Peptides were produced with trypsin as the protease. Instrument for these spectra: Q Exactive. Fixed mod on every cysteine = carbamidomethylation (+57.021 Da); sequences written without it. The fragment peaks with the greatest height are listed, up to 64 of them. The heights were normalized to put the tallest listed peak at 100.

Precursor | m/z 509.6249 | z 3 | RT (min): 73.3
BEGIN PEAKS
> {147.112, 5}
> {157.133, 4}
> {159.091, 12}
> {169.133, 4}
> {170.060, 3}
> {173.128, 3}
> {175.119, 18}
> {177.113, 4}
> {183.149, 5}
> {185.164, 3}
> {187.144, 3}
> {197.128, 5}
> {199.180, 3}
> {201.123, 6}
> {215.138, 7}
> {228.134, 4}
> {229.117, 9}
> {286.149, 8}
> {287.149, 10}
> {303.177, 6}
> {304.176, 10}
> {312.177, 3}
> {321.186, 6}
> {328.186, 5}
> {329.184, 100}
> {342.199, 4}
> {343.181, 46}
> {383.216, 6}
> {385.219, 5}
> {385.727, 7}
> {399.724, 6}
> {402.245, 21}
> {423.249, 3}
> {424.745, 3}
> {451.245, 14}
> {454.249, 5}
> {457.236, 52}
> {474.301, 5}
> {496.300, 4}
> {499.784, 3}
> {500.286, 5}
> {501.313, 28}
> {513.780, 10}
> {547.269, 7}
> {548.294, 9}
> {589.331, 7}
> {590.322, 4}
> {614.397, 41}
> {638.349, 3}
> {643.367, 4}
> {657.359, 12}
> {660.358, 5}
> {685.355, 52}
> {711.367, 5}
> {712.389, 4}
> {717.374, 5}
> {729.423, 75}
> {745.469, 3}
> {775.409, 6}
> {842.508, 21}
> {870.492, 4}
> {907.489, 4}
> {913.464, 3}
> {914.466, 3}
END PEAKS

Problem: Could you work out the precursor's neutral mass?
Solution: Using (m/z − 1.00728) × 3, the mass is 1525.853 Da.

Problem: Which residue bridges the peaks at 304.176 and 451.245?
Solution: Observed difference: 147.069. Matching residue: phenylalanine (F). Residue mass: 147.068.

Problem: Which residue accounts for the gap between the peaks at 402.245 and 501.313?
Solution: The gap comes to 99.068. The residue that fits is valine (V), residue mass 99.068.

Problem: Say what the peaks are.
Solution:
ion	m/z
y1	175.119
y2	303.177
y3	402.245
y4	501.313
y5	614.397
y6	729.423
y7	842.508
b2	304.176
b3	451.245
b4	548.294
b5	685.355
b5 2+	343.181
b6 2+	399.724
b7	913.464
b7 2+	457.236
b8 2+	513.780
y2-NH3	286.149
y3-NH3	385.219
b2-NH3	287.149
a3	423.249
a5	657.359
internal ID-CO	201.123
internal VQ	228.134
internal ID	229.117
internal DLV	328.186
internal IDL	342.199
b7 isotope	914.466

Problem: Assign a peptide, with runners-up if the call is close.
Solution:
1. FRFPHIDLVVQR	almost certain

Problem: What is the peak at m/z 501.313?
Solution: The identity of the m/z 501.313 peak is y4: the last 4 residues (VVQR), charge 1+.